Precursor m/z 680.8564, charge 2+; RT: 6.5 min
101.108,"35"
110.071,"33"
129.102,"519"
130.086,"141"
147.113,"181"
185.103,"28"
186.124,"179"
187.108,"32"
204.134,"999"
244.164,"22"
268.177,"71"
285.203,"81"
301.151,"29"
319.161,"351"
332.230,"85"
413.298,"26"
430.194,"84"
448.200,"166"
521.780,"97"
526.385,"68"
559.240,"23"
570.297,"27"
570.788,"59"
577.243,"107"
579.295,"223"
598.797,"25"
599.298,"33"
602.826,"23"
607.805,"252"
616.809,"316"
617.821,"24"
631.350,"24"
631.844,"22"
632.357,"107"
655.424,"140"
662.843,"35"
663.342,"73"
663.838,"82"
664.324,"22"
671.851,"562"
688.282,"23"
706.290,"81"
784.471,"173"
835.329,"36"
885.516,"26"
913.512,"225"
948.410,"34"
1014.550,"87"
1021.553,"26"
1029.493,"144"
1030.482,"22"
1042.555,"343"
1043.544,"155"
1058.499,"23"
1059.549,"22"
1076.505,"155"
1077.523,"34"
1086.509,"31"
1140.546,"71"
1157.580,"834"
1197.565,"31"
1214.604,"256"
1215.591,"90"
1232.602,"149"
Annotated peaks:
- y1, 147.11
- y2, 204.13
- y3, 319.16
- y4, 448.20
- y5, 577.24
- y6, 706.29
- y7, 835.33
- y8, 948.41
- y9, 1076.51
- y10, 1232.60
- y10++, 616.81
- b2, 285.20
- b3, 413.30
- b4, 526.39
- b5, 655.42
- b6, 784.47
- b7, 913.51
- b8, 1042.56
- b8++, 521.78
- b9, 1157.58
- b9++, 579.30
- b10, 1214.60
- b10++, 607.81
- y1-H2O, 129.10
- y1-NH3, 130.09
- y2-H2O, 186.12
- y2-NH3, 187.11
- y3-H2O, 301.15
- y4-H2O, 430.19
- y5-H2O, 559.24
- y6-H2O, 688.28
- y9-H2O, 1058.50
- y10-NH3, 1215.59
- b2-NH3, 268.18
- b9-NH3, 1140.55
- b10-NH3, 1197.57
- b10-H2O++, 598.80
- b10-NH3++, 599.30
- a1, 101.11
- a7, 885.52
- precursor-H2O++, 671.85
Peptide: KRKLEEEEDGK
Probability: 0.99
Modified residues: none; Molecular formula: C56H97N17O22; Error: -0.9 ppm; Intensity explained: 86%; Cleavages seen: 10 of 10; Protein: DNA topoisomerase 1 (TOP1, P11387); Location: 162-172; Protein's organism: Homo sapiens; Observed mass: 1359.698 Da

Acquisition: The specimen is from Homo sapiens. For digestion, trypsin was used. Fragment ions were generated by HCD.